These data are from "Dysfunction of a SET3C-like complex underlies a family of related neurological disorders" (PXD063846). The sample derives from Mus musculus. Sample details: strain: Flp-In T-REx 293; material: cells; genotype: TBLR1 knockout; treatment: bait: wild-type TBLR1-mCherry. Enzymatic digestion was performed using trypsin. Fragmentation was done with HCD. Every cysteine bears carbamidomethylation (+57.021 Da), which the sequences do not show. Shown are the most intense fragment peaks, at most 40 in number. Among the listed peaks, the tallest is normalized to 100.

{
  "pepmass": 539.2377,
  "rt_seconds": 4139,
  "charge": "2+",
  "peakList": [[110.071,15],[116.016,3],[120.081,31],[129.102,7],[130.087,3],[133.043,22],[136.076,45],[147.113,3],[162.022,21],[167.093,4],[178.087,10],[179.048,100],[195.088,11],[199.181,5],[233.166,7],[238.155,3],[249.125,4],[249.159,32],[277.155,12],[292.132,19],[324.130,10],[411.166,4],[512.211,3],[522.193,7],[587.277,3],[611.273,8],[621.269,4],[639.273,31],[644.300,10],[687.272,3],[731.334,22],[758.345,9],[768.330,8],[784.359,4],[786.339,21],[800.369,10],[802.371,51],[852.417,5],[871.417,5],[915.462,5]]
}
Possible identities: {"GHESEVFIC": "99%"}
PTMs: only the fixed ones
Molecular formula: C46H68N12O16S
Monoisotopic mass: 1076.4597 Da
Precursor error: +1.1 ppm
Intensity explained: 52%
Cleavages seen: 6 of 8
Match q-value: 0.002
Precursor neutral mass: 1076.461 Da
Explained peaks:
110.071	imm H
120.081	imm F
133.043	imm C(cam)
167.093	a2
179.048	y1
195.088	b2
292.132	y2
324.130	b3
411.166	b4
522.193	b5-H2O
611.273	a6
639.273	b6
758.345	a7
768.330	b7-H2O
786.339	b7